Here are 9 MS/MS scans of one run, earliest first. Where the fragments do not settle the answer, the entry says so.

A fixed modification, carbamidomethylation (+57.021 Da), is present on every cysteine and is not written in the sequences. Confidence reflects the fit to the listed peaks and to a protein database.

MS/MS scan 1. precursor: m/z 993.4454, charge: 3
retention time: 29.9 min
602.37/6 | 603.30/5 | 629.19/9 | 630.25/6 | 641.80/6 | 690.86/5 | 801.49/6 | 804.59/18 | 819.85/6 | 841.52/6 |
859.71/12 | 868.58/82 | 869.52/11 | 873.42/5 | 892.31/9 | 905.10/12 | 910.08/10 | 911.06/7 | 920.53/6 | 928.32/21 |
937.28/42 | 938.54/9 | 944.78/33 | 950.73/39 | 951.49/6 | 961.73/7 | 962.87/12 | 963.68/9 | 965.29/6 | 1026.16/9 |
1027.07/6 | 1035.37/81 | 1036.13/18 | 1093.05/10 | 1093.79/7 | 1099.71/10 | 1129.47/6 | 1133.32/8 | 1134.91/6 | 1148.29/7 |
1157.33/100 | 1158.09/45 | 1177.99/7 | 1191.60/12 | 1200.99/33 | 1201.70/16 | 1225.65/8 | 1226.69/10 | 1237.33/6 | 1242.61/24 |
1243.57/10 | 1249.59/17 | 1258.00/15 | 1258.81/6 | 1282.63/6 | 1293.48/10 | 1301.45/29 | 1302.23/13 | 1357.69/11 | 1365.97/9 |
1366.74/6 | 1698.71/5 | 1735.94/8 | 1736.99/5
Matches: {"SCESNSPFPVHPGTAECCTKEGLERK picked at isotope +1": "35%", "SCESN(+0.98)SPFPVHPGTAECCTKEGLERK": "35%"}
Measured neutral mass: 2977.314 Da (M+1 peak)
Assigned peaks (first sequence): y20 2+ at 1157.33; y15 2+ at 868.58; y18 2+ at 1035.37; y16 2+ at 937.28; b25 3+ at 944.78; y21 2+ at 1200.99; y23 2+ at 1301.45; b11 at 1242.61; y22 2+ at 1258.00; y7 or y15-H2O 2+ at 859.71; y21-H2O 2+ at 1191.60; b11 isotope at 1243.57; y19-H2O 2+ at 1099.71; y18-H2O 2+ at 1026.16; y24 2+ at 1365.97; b8-NH3 at 892.31; y15 at 1735.94; y14 2+ at 819.85; b17-H2O 2+ at 920.53; y7-H2O at 841.52; y5 at 602.37; y15 isotope at 1736.99

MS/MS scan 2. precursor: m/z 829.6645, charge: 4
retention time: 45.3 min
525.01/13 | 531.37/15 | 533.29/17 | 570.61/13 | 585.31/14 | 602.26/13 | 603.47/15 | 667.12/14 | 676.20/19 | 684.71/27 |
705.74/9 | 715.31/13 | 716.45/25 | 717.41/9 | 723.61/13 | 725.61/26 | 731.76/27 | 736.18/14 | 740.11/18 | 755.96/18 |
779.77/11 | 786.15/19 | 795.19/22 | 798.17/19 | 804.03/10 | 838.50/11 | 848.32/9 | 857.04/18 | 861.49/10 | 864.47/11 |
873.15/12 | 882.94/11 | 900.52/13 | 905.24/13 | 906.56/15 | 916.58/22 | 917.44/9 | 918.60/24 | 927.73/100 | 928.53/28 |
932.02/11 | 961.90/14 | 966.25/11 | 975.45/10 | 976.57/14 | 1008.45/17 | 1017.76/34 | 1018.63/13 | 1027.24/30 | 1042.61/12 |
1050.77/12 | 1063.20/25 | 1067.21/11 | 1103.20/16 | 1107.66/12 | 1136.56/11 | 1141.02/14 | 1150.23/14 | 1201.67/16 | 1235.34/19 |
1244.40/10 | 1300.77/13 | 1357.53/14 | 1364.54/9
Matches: {"KGHVLFRPTVSQQQSCPTCSTSLLN(+0.98)GHFK": "60%", "KGHVLFRPTVSQ(+0.98)QQSCPTCSTSLLNGHFK": "10%", "KGHVLFRPTVSQQ(+0.98)QSCPTCSTSLLNGHFK": "5%", "KGHVLFRPTVSQQQ(+0.98)SCPTCSTSLLNGHFK": "5%"}
Measured neutral mass: 3314.629 Da
Assigned peaks (first sequence): b16 2+ at 927.73; y9 at 1017.76; y6 at 716.45; b8-NH3 or b16-H2O 2+ at 918.60; y8 at 916.58; b12 2+ at 676.20; b13 2+ at 740.11; y5 at 603.47; b20 2+ at 1150.23; b24 2+ at 1357.53; y9 isotope at 1018.63; b23 2+ at 1300.77; b7 or b15-H2O 2+ at 838.50; b14 2+ at 804.03; b22 2+ at 1244.40; y8 isotope at 917.44; y6 isotope at 717.41

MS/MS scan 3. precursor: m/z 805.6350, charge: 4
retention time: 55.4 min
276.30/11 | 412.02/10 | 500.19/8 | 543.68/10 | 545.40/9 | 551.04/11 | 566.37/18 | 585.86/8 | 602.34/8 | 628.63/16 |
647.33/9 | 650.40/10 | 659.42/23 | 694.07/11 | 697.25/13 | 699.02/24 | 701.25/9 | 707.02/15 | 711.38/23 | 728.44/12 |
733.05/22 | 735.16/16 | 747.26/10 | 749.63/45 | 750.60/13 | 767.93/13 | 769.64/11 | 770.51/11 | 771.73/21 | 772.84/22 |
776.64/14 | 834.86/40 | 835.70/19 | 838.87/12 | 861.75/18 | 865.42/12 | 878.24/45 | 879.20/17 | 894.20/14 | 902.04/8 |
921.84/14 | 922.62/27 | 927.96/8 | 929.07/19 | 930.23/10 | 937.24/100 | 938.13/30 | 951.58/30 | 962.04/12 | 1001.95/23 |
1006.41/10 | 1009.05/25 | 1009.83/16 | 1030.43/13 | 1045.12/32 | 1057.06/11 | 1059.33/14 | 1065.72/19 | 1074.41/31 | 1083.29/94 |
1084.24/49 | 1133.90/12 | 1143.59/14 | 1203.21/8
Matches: {"MGIQHAYSENADFSGLTEDNGLKLSNAAHK picked at isotope +1": "80%"}
Measured neutral mass: 3218.511 Da (M+1 peak)
Assigned peaks: y17 2+ at 878.24; y14 2+ at 749.63; y16 2+ at 834.86; y18 2+ at 951.58; y19 2+ at 1009.05; y13 2+ at 699.02; b12 2+ at 659.42; b13 2+ at 733.05; b10 2+ at 566.37; y17 3+ at 585.86

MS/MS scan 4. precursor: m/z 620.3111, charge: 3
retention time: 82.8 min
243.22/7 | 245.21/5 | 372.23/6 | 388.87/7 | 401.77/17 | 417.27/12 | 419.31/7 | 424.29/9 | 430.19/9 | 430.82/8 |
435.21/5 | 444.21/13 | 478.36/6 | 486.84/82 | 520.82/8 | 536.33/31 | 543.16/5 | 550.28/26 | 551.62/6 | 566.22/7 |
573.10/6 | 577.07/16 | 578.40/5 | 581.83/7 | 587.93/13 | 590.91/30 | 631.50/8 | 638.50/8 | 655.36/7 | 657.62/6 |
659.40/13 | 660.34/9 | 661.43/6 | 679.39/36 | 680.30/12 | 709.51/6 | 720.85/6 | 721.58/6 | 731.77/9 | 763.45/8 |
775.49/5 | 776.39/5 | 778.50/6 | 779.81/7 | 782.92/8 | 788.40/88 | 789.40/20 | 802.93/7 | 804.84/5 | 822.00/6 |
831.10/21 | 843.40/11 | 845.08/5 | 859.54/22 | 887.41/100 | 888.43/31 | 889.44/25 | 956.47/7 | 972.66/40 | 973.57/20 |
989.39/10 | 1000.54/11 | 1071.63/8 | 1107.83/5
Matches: {"MREIEEVLT(-18.01)PEMLMR": "90%"}
Modified residues: dehydration on T9; Theoretical neutral mass: 1857.9151 Da; Matched intensity: 68%; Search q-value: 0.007; Measured neutral mass: 1857.911 Da; Order not shown by the fragments: R2-E3, I4-E5, L13-M14
Assigned peaks: b7 at 887.41; b6 at 788.40; y8 2+ at 486.84; y8 at 972.66; y5 at 679.39; y9 2+ at 536.33; b7 isotope at 888.43; b10 2+ at 590.91; y4 at 550.28; y7 at 859.54; y8 isotope at 973.57; b6 isotope at 789.40; y14 3+ at 577.07; b7 2+ at 444.21; b5 at 659.40; y5 isotope at 680.30; b3 at 417.27; b8 at 1000.54; b14 2+ at 843.40; y7 2+ at 430.19; y9 at 1071.63; y6 2+ at 388.87; b11 2+ at 655.36; y3 at 419.31; b12 2+ at 720.85

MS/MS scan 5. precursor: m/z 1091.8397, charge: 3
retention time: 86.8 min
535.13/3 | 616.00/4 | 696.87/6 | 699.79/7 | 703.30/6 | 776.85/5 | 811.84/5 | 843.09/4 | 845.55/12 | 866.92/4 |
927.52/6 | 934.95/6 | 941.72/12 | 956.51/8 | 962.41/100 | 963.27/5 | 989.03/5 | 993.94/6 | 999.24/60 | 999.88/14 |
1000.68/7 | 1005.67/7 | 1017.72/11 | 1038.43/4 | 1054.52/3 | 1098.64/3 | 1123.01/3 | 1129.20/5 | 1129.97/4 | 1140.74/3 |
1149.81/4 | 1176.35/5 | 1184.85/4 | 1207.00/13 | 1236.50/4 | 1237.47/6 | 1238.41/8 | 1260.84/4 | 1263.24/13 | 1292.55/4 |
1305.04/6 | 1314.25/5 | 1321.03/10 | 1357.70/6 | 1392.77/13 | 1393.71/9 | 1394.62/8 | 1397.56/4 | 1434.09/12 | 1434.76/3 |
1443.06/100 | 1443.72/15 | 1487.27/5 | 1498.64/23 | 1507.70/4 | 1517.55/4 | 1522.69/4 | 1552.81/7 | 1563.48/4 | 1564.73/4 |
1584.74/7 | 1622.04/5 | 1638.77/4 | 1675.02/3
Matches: {"FLEPFDIDDHQQVHCPYDQ(-17.03)LQIYANGK": "40%", "FLEPFDIDDHQQVHCPYDQLQIYAN(-17.03)GK": "20%", "FLEPFDIDDHQQVHCPYDQLQ(-17.03)IYANGK": "10%"}
Measured neutral mass: 3272.497 Da
Assigned peaks (first sequence): y24 3+ at 962.41; y24 2+ or b23 2+ at 1443.06; y25-H2O 3+ at 999.24; y25-NH3 2+ or y25-H2O 2+ at 1498.64; y20 2+ at 1207.00; y21 2+ at 1263.24; y12 at 1392.77; b15 2+ at 941.72; y14 2+ at 845.55; y9 at 1017.72; y22 2+ at 1321.03; y12 isotope at 1393.71; y13 at 1552.81; b13 at 1584.74; b11 at 1357.70; b18 2+ at 1129.20; y13 2+ at 776.85

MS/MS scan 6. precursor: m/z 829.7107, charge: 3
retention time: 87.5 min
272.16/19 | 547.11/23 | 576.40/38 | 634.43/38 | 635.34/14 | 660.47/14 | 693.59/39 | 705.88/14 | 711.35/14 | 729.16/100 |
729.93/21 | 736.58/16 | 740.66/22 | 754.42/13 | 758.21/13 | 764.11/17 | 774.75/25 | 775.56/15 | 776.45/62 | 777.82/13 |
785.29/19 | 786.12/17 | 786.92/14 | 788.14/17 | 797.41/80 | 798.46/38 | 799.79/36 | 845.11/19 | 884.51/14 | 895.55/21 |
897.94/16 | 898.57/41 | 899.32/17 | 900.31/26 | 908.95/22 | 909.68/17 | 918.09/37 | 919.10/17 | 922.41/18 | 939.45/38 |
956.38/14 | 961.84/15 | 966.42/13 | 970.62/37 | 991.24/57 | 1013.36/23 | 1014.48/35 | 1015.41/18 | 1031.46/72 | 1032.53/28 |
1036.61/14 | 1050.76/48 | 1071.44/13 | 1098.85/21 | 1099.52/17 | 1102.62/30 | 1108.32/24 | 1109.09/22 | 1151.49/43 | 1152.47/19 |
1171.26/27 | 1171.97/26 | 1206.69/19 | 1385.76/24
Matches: {"SGAGTED(-18.01)SACIPWAYYSTVDQVK": "15%", "SGAGT(-18.01)EDSACIPWAYYSTVDQVK": "10%", "SGAGTE(-18.01)DSACIPWAYYSTVDQVK": "5%"}
Measured neutral mass: 2486.110 Da
Assigned peaks (first sequence): y12 2+ at 729.16; b11 at 1031.46; y7 at 776.45; b19-H2O 2+ at 991.24; b14 2+ at 693.59; y8 at 939.45; y9 at 1102.62; b11 isotope at 1032.53; b22 2+ at 1171.26; b10-H2O or b17 2+ at 900.31; y21 2+ at 1171.97; b15 2+ at 774.75; y19 2+ at 1108.32; b14 at 1385.76; y13 2+ at 785.29; y8-NH3 at 922.41; b9 at 758.21

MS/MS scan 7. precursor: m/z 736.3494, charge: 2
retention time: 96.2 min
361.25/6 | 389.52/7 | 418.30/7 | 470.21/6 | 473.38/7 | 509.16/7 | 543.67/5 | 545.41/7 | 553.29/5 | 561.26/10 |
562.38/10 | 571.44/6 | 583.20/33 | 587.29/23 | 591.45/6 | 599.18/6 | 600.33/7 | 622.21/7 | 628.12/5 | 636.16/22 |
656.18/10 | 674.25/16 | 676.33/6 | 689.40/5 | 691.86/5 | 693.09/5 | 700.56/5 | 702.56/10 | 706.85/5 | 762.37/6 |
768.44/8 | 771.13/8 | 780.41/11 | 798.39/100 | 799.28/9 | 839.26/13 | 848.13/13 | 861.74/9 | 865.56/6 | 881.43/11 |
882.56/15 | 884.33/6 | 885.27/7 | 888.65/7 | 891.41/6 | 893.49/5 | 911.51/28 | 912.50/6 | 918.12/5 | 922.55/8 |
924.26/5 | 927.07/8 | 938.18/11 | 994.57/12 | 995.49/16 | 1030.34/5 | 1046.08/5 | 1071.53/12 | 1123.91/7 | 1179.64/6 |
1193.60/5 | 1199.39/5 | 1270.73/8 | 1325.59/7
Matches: {"(+27.99)-LMQCLPNPEDVK": "85%"}
Modified residues: formylation on the N-terminus; Theoretical neutral mass: 1470.6847 Da; Matched intensity: 39%; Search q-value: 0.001; Measured neutral mass: 1470.684 Da; Order not shown by the fragments: L1-M2, P6-N7, P8-E9, D10-V11
Assigned peaks: y7 at 798.39; y8 at 911.51; y5 at 587.29; b5 at 674.25; y9 at 1071.53; y7-H2O at 780.41; b5-H2O at 656.18; b4 at 561.26; y7 isotope at 799.28; b11 at 1325.59; b7 at 885.27; y10 2+ at 600.33; y8 isotope at 912.50; y3 at 361.25; y8-H2O at 893.49

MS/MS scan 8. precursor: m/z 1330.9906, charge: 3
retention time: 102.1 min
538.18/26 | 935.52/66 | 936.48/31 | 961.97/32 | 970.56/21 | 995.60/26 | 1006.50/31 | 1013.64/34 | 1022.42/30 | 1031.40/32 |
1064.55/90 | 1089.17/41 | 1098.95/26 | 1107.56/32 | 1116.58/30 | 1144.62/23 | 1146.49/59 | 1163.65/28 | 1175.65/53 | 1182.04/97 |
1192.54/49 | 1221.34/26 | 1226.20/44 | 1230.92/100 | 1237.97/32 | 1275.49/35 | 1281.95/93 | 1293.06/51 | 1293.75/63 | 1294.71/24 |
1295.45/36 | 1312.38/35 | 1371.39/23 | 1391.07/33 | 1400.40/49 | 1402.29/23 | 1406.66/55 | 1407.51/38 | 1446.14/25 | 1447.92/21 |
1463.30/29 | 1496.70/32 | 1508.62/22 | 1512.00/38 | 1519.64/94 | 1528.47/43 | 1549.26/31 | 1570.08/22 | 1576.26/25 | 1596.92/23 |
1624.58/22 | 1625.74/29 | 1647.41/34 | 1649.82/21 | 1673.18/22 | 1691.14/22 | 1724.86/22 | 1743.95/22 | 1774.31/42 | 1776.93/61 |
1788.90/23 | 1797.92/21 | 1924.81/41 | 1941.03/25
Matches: {"AASGTTGTYQEWKDKAQNLYQELLTQEGQASFQGLK picked at isotope +1": "80%"}
Measured neutral mass: 3989.950 Da (M+1 peak)
Assigned peaks: y14 at 1519.64; y10 at 1064.55; y9 at 935.52; y12 at 1293.75; y16 at 1776.93; y13 at 1406.66; b23 2+ at 1293.06; y11 at 1192.54; b27 2+ at 1528.47; y34 2+ at 1924.81; y13 isotope at 1407.51; b14 at 1496.70; b20 2+ at 1107.56; y9 isotope at 936.48; y12 isotope at 1294.71; b15 at 1624.58

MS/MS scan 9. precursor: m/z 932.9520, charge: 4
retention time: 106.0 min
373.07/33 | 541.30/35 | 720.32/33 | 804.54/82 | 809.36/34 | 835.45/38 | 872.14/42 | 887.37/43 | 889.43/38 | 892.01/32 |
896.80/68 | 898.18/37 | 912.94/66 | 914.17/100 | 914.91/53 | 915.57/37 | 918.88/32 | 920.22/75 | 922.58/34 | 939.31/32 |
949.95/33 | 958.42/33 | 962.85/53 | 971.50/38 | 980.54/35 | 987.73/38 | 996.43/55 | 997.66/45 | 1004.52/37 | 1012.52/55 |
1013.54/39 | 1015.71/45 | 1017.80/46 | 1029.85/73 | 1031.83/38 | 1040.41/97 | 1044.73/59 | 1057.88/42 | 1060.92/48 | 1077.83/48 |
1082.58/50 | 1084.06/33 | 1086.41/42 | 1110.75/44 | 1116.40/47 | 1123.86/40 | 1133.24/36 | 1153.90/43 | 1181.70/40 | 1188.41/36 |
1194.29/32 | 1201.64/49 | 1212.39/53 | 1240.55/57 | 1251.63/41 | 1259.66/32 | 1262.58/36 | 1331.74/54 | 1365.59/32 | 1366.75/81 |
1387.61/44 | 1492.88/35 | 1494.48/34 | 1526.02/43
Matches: unassigned
Measured neutral mass: 3727.779 Da

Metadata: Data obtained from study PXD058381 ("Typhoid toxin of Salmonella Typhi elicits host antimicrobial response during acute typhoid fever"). Biological source: Homo sapiens. Plasma immunodepleted of 14 abundant proteins (MARS-14), acetone precipitated, S-Trap trypsin digestion; nanoLC (125 min gradient, C18) on Orbitrap Elite, label-free quantification with MaxQuant. Protein cleavage by trypsin. Spectra from LTQ Orbitrap Elite, fragmentation method CID. Fragment tolerance: 0.5 m/z.